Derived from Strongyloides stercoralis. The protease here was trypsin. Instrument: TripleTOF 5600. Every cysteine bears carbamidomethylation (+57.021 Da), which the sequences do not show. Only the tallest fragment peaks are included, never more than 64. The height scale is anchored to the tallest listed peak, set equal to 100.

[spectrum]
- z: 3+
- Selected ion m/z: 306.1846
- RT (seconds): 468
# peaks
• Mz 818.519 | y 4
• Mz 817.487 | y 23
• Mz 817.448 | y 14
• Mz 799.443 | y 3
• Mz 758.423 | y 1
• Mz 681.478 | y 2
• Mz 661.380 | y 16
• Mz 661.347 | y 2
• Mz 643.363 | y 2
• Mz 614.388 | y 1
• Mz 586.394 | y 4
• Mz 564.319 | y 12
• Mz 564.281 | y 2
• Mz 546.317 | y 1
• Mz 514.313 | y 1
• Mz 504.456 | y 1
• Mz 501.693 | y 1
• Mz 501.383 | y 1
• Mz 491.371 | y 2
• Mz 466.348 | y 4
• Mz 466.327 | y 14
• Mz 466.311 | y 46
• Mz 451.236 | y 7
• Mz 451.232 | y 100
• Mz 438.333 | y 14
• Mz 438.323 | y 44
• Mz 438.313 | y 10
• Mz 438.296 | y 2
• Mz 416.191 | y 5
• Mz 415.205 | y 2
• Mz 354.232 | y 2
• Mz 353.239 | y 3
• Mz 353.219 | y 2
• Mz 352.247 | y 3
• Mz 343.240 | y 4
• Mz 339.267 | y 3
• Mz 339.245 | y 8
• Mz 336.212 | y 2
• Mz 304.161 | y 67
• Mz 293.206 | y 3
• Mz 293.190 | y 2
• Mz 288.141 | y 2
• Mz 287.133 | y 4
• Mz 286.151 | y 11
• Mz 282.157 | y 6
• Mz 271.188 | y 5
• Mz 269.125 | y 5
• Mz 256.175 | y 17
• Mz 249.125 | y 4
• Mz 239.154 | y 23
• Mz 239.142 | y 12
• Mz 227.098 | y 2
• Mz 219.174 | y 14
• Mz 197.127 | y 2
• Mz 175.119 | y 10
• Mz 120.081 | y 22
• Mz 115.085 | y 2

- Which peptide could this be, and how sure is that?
  VRPLFER [near certain, 99%]

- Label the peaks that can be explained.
  m/z 175.119: y1
m/z 304.161: y2
m/z 451.232: y3
m/z 564.319: y4
m/z 661.380: y5
m/z 256.175: b2
m/z 466.311: b4
m/z 286.151: y2-H2O
m/z 287.133: y2-NH3
m/z 643.363: y5-H2O
m/z 799.443: y6-H2O
m/z 239.154: b2-NH3
m/z 120.081: b2-NH3++
m/z 514.313: internal RPLF

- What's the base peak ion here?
  The ion at m/z 451.232 is y3, corresponding to the last 3 residues (FER), charge 1+.

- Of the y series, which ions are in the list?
  y1, y2, y3, y4 and y5.

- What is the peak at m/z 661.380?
  m/z 661.380 is identified as y5, representing the last 5 residues (PLFER), charge 1+.

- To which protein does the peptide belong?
  Trifunctional enzyme subunit alpha, mitochondrial (A0A0K0EFI9), residues 250 to 256; the same sequence is also encoded elsewhere (other genes: 1).